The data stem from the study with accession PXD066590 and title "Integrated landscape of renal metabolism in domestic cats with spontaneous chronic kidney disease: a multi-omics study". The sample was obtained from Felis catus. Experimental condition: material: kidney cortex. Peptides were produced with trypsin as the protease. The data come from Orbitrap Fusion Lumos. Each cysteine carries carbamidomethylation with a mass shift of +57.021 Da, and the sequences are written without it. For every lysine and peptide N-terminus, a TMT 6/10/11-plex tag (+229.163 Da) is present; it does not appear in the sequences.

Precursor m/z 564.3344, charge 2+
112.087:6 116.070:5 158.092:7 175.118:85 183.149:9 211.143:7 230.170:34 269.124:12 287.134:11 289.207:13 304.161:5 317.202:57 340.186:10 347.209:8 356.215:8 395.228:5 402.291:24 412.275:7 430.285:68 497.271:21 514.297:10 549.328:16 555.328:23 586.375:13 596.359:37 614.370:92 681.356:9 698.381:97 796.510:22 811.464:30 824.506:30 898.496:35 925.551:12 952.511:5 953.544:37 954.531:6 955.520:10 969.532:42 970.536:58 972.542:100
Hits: {"SLPSPIER": 0.95}
Chemical formula: C47[13C]4H87N12[15N]O15
Monoisotopic mass: 1126.6549 Da
Error: -0.6 ppm
Intensity explained: 72%
Bond coverage: 5 of 7
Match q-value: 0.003
Stretches of unproven order: P3-S4, P5-I6
Fragment matches: {"112.087": "imm. R-NH3", "158.092": "y1-NH3", "175.118": "y1", "183.149": "internal-LP-CO", "211.143": "internal-LP", "230.170": "whole tag", "287.134": "y2-NH3", "289.207": "a1", "304.161": "y2", "317.202": "b1", "340.186": "internal-PIE", "395.228": "internal-LPSP", "402.291": "a2", "412.275": "b2-H2O", "430.285": "b2", "497.271": "y4-NH3", "514.297": "y4", "555.328": "prec-H2O++", "586.375": "a4", "596.359": "b4-H2O", "614.370": "b4", "681.356": "y6-NH3", "698.381": "y6", "796.510": "a6", "811.464": "y7", "824.506": "b6", "925.551": "a7", "953.544": "b7"}